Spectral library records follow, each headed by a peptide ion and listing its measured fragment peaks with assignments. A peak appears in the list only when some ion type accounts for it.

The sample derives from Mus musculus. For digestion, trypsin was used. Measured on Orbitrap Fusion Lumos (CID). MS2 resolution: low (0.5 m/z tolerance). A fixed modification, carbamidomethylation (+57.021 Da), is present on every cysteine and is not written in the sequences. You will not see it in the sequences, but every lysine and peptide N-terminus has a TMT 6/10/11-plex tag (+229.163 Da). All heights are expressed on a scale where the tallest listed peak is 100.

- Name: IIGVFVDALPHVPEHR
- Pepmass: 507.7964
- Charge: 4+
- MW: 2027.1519
|m/z|intensité|attribution|
|---:|---:|---:|
|585.96|100|y10++|
|473.02|51|y12+++|
|635.48|44|y11++|
|612.32|40|b4|
|759.47|30|b5|
|424.08|28|y11+++ or y3-NH3|
|493.05|23|y8++|
|528.45|22|y9++|
|708.95|21|y12++|
|436.36|19|y7++|
|429.96|18|b6++|
|380.37|16|b5++|
|613.26|9|b4 13C|
|760.49|8|b5 13C|
|513.29|7|b3|
|522.90|6|b8++|
|579.36|4|b9++|
|538.25|3|y4|
|514.39|3|b3 13C|
END
ID confidence: 99%